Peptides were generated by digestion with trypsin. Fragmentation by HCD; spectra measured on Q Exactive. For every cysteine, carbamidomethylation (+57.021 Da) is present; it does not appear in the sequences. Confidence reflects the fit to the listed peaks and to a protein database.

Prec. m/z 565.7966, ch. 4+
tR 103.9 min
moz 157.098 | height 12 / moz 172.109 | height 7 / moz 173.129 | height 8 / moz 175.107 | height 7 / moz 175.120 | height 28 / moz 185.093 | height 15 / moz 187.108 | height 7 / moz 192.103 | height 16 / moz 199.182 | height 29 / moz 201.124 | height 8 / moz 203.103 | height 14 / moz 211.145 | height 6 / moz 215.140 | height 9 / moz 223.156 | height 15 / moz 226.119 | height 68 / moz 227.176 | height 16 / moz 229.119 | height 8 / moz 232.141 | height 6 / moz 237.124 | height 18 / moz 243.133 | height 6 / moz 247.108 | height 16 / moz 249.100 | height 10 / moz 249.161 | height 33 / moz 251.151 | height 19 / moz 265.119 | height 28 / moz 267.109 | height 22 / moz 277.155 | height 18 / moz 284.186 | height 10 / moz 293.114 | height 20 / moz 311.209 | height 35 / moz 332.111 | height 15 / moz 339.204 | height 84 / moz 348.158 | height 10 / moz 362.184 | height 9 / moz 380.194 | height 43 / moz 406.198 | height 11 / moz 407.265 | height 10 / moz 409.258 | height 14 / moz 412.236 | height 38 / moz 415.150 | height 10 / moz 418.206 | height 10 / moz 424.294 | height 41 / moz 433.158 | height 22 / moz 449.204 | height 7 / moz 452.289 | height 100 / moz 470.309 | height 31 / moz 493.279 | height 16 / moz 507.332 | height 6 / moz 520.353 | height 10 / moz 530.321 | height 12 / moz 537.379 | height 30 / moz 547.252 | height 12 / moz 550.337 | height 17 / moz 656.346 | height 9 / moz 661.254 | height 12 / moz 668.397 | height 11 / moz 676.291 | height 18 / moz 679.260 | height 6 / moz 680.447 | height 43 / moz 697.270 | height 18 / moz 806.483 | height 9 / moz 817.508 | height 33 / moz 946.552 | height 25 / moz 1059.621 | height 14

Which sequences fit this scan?
YTTTDDVEYIIEHLPPVVR
Est. probability: 0.99

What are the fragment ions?
| m/z | ion |
|---|---|
| 380.194 | internal-IEH |
| 680.447 | y6 |
| 817.508 | y7 |
| 470.309 | y4 |
| 265.119 | b2 |
| 175.120 | y1 |
| 946.552 | y8 |
| 433.158 | internal-TTDD |
| 237.124 | a2 |
| 697.270 | b6 |
| 550.337 | y5-NH3 |
| 493.279 | internal-IIEH |
| 247.108 | b2-H2O |
| 332.111 | internal-TDD |
| 409.258 | y7++ |
| 530.321 | y9++ |
| 406.198 | internal-EYI |
| 668.397 | y11++ |
| 284.186 | y5++ |
| 407.265 | internal-LPPV |
| 348.158 | b3-H2O |
| 362.184 | internal-IEH-H2O |
| 449.204 | b4-H2O |
| 679.260 | b6-H2O |

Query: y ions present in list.
y1, y4, y5, y6, y7, y8, y9 and y11.

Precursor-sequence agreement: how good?
The theoretical m/z is 565.7929, which gives an error of +6.6 ppm.